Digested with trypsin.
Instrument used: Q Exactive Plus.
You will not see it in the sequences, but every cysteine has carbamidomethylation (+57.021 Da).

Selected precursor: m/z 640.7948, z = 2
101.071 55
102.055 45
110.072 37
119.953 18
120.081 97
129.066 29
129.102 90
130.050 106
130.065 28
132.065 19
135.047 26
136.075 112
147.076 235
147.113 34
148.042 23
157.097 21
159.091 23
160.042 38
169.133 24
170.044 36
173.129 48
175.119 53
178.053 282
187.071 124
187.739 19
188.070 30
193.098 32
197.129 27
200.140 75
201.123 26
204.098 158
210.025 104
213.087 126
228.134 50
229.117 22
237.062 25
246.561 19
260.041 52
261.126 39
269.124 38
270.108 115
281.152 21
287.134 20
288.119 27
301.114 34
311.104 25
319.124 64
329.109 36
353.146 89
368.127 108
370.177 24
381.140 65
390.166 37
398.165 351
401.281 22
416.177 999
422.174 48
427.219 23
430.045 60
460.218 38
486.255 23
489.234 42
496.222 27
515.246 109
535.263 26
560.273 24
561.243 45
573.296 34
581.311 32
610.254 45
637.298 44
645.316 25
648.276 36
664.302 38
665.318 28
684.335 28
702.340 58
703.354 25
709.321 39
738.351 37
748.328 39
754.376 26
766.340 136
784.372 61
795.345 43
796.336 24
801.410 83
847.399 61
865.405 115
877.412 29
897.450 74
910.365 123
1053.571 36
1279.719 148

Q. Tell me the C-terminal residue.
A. Q, glutamine.

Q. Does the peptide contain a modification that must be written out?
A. Yes, the peptide bears oxidation on M5.

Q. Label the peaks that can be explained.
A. {"147.076": "y1", "204.098": "y2", "319.124": "y3", "416.177": "y4", "515.246": "y5", "157.097": "b2", "637.298": "b6", "766.340": "b7", "865.405": "b8", "129.066": "y1-H2O", "130.050": "y1-NH3", "187.071": "y2-NH3", "301.114": "y3-H2O", "398.165": "y4-H2O", "460.218": "b5-CH4SO", "702.340": "b7-CH4SO", "748.328": "b7-H2O", "801.410": "b8-CH4SO", "847.399": "b8-H2O", "129.102": "a2", "738.351": "a7", "169.133": "VP-CO internal", "197.129": "VP internal", "201.123": "EV-CO internal", "213.087": "PD internal", "229.117": "EV internal", "261.126": "M(ox)L internal", "270.108": "PDG internal", "311.104": "YM(ox) internal", "368.127": "GYM(ox) internal", "390.166": "M(ox)LE internal", "489.234": "M(ox)LEV internal", "101.071": "imm Q", "102.055": "imm E", "136.075": "imm Y"}

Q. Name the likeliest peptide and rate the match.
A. GVGYM(ox)LEVPDGQ
Est. probability: 99%

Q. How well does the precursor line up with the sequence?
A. m/z calculated: 640.7950. Resulting error: -0.3 ppm.

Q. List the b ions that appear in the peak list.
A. b2, b6, b7 and b8.

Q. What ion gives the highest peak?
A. mz=416.177; ion=y4; description=the last 4 residues (PDGQ), charge 1+